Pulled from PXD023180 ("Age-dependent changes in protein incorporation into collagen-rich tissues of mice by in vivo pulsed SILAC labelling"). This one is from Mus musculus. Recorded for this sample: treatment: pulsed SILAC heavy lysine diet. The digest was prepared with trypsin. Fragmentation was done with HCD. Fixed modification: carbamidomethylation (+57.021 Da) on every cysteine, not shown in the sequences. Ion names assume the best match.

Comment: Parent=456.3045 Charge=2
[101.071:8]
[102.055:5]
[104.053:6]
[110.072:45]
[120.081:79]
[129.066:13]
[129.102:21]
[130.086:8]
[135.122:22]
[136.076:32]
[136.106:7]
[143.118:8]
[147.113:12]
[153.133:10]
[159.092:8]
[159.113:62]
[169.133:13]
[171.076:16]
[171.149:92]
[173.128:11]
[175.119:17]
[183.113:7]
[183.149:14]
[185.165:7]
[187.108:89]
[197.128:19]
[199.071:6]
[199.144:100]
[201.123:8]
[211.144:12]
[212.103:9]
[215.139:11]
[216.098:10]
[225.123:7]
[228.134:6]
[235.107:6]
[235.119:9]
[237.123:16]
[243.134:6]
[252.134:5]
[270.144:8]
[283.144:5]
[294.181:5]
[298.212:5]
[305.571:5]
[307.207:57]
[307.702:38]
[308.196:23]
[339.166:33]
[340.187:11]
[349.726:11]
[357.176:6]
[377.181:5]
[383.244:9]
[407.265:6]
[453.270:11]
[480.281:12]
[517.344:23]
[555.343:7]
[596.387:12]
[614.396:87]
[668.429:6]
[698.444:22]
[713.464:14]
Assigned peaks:
153.133: y1 +K[Label:13C(6)]
307.207: y3 +PG
517.344: y5 +PL
614.396: y6 +P
307.702: y6^2
713.464: y7 +V
199.144: b2 +VV
298.212: b3 +V
135.122: y1-H2O
136.106: y1-NH3
171.149: a2
294.181: internal-VPP
308.196: internal-PPL
407.265: internal-VPPL
Possible peptides:
1. VVVPPLPGK[Label:13C(6)]: 0.99
Modified residues: a heavy SILAC label on K9; Chemical formula: C38[13C]6H76N10O10; Monoisotopic mass: 910.5947 Da; Error: -0.3 ppm; Intensity explained: 39%; Cleavages seen: 5 of 8; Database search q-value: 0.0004; Protein match: Sorting nexin-3 (Snx3, O70492); Position in protein: 87-95; Taxon: Mus musculus; Neutral mass: 910.594 Da; Order not shown by the fragments: P5-L6, P7-G8